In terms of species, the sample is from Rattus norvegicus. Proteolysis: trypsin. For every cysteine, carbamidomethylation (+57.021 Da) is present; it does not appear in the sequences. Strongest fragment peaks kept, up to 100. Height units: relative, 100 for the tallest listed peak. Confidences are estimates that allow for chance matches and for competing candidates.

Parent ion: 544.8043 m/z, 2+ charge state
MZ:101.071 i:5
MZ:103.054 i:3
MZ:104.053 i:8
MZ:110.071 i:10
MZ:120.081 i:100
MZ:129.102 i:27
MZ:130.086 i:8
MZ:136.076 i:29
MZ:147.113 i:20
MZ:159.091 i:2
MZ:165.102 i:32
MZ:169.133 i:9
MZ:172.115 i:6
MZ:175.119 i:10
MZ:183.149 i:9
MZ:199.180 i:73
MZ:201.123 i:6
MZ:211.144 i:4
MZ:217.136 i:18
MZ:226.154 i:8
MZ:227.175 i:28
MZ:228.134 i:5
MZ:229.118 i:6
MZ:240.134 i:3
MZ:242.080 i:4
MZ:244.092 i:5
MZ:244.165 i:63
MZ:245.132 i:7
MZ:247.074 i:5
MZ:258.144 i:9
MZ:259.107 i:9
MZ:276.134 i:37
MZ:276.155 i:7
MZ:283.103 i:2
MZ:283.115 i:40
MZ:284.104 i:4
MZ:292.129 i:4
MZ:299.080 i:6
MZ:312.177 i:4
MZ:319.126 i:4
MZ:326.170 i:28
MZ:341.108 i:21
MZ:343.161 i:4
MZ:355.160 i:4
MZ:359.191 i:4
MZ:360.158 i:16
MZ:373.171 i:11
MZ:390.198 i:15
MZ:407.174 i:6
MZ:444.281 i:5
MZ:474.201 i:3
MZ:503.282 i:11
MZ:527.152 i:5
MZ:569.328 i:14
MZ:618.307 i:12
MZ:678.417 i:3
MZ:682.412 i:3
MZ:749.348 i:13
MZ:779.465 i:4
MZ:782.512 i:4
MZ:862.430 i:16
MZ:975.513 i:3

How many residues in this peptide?
Length: 9 residues.

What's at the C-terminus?
That is lysine (K).

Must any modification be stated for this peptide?
No, there is none to report.

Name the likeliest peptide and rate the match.
ILLMDLNEK
Confidence: firm

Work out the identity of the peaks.
m/z 104.053: M immonium
m/z 129.102: y1-H2O
m/z 130.086: y1-NH3
m/z 147.113: y1
m/z 199.180: a2
m/z 227.175: b2
m/z 258.144: y2-H2O
m/z 276.155: y2
m/z 343.161: int(DLN)
m/z 360.158: int(LMD)
m/z 373.171: y3-NH3
m/z 390.198: y3
m/z 474.201: int(MDLN)
m/z 503.282: y4
m/z 618.307: y5
m/z 749.348: y6
m/z 862.430: y7
m/z 975.513: y8

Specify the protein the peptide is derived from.
Serum paraoxonase/arylesterase 1 (Pon1, P55159), residues 85 to 93.

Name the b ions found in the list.
b2.

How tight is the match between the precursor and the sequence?
Taking 544.8046 as the calculated m/z, the error equals -0.6 ppm.

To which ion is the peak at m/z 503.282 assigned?
The peak at m/z 503.282 is assigned to y4, which represents the last 4 residues (LNEK), charge 1+.